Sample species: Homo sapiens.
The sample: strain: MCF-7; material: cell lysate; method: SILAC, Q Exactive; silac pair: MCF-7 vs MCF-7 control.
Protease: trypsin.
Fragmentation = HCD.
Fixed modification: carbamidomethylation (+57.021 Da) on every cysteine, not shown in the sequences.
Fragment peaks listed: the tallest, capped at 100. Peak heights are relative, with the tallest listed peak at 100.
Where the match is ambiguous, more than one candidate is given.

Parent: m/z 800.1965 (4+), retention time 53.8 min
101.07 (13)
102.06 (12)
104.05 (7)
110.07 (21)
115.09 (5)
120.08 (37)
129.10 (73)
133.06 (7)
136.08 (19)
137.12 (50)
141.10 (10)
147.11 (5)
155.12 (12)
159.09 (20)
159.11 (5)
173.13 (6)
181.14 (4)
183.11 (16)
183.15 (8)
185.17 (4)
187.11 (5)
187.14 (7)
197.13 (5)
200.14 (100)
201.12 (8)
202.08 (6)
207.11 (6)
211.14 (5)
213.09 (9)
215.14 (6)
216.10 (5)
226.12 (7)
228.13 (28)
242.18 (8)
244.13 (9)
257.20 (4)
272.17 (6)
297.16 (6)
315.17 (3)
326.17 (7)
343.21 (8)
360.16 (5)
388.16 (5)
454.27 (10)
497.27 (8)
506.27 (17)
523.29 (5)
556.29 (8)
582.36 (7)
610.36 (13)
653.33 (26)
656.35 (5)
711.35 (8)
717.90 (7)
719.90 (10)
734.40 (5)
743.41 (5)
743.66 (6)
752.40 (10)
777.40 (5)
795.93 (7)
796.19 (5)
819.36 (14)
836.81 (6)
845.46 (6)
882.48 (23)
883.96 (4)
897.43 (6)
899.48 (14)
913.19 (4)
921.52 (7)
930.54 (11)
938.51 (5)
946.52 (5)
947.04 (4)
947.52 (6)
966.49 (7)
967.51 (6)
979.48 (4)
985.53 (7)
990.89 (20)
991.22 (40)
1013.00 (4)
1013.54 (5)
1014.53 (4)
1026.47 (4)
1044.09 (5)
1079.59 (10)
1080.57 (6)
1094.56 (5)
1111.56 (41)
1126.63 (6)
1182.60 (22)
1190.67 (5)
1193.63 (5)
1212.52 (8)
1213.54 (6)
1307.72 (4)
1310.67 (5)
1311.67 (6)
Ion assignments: 120.08 = imm(F) | 136.08 = imm(Y) | 200.14 = a2 | 228.13 = b2 | 272.17 = y2 | 297.16 = b3-H2O | 315.17 = b3 | 326.17 = int. PID | 343.21 = y3 | 360.16 = int. PDF | 454.27 = int. KPID | 506.27 = y4 | 556.29 = y9 2+ | 582.36 = int. PIDKK | 653.33 = y5 | 717.90 = b12 2+ | 719.90 = y12 2+ | 743.41 = y25 4+ | 743.66 = y25 4+ isotope | 752.40 = y6 | 777.40 = y13 2+ | 795.93 = parent-NH3 4+ | 796.19 = parent-NH3 4+ isotope | 882.48 = y15 2+ | 899.48 = y7 | 946.52 = y16 2+ | 990.89 = y25 3+ | 991.22 = y25 3+ isotope | 1044.09 = b18 2+ | 1094.56 = b9 | 1111.56 = y9 | 1182.60 = y10 | 1193.63 = b10 | 1310.67 = y11 | 1311.67 = y11 isotope
Sequence: NISFNDKKFVIKPIDKKAPDFVFYAPR (prob. 0.99)
Modified residues: none
Formula: C153H233N37O38
Theoretical neutral mass: 3196.7437 Da
Intensity explained: 48%
Bonds covered: 17 of 26